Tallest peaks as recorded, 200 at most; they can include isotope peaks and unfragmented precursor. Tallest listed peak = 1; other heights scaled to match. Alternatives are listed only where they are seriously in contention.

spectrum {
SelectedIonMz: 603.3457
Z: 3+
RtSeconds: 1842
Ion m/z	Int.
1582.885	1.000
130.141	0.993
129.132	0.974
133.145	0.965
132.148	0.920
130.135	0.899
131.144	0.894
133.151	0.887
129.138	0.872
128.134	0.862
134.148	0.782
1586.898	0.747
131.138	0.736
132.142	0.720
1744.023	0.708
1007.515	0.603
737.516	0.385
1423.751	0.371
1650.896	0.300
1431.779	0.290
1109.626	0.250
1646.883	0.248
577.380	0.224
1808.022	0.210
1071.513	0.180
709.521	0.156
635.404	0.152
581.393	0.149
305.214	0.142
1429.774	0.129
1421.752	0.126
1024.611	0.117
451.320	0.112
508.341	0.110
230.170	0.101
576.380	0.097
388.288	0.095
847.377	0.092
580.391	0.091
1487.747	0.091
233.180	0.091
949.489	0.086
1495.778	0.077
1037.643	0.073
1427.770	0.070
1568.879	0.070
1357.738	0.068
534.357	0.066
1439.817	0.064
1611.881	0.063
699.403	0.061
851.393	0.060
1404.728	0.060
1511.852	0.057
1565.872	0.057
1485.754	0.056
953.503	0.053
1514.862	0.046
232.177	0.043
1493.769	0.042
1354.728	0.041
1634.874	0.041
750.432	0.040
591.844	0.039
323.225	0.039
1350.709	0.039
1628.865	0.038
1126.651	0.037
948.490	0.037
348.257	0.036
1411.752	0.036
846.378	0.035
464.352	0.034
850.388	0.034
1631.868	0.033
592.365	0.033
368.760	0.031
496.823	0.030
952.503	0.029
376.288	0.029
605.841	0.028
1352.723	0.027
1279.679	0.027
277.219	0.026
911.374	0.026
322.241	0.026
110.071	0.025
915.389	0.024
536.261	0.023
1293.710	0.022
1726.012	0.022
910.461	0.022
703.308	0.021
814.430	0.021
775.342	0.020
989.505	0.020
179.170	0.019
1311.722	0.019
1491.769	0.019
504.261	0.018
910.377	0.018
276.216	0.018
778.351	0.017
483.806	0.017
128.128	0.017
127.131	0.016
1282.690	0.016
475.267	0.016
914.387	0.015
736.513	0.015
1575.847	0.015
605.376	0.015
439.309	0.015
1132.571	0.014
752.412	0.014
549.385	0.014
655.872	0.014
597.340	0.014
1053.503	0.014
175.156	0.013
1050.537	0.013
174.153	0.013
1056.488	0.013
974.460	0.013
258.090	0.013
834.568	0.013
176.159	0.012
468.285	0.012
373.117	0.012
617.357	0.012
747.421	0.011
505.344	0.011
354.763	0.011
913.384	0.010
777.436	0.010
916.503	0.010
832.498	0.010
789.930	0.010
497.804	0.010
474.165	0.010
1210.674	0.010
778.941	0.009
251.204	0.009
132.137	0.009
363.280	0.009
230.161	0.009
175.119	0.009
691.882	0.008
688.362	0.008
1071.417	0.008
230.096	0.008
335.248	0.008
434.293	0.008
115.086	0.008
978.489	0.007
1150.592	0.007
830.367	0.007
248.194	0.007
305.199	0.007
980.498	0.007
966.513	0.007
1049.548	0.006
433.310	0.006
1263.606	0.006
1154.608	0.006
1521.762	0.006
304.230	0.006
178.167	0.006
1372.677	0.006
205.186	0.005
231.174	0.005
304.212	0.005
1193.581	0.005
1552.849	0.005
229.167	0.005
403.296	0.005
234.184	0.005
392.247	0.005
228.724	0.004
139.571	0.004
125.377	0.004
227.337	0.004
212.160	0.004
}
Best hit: [TMTpro]-K[TMTpro]PC[Carbamidomethyl]DTM[Oxidation]K[TMTpro] (0.90)
Modifications: a TMTpro tag on the N-terminus, a TMTpro tag on K1, carbamidomethylation on C3, oxidation on M6 and a TMTpro tag on K7; Chemical formula: C59[13C]21H137N13[15N]6O22S2; Calculated mass: 1807.0154 Da; Cleavages seen: 6 of 6; Measured neutral mass: 1807.015 Da; Order not fixed by the main ion series: none
Fragment matches: 451.320 [y1] | 699.403 [y3] | 814.430 [y4] | 974.460 [y5] | 1071.513 [y6] | 536.261 [y6++] | 737.516 [b1] | 834.568 [b2] | 497.804 [b3++] | 1109.626 [b4] | 1210.674 [b5] | 605.841 [b5++] | 433.310 [y1-H2O] | 434.293 [y1-NH3] | 534.357 [y2-CH4SO] | 635.404 [y3-CH4SO] | 750.432 [y4-CH4SO] | 910.461 [y5-CH4SO] | 1007.515 [y6-CH4SO] | 1053.503 [y6-H2O] | 504.261 [y6-CH4SO++] | 1293.710 [b6-CH4SO] | 709.521 [a1] | 597.340 [prec-H2O+++] | 1808.022 [prec] | 305.214 [whole tag] | 127.131 [tag reporter] | 128.128 [tag reporter] | 128.134 [tag reporter] | 129.132 [tag reporter] | 129.138 [tag reporter] | 130.135 [tag reporter] | 130.141 [tag reporter] | 131.138 [tag reporter] | 131.144 [tag reporter] | 132.137 [tag reporter] | 132.142 [tag reporter] | 132.148 [tag reporter] | 133.145 [tag reporter] | 133.151 [tag reporter] | 134.148 [tag reporter]

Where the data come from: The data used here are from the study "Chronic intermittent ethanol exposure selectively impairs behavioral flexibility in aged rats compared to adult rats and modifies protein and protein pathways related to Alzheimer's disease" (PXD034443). The sample analysed here came from Rattus norvegicus. The proteins were cleaved with trypsin. The data come from Q Exactive HF.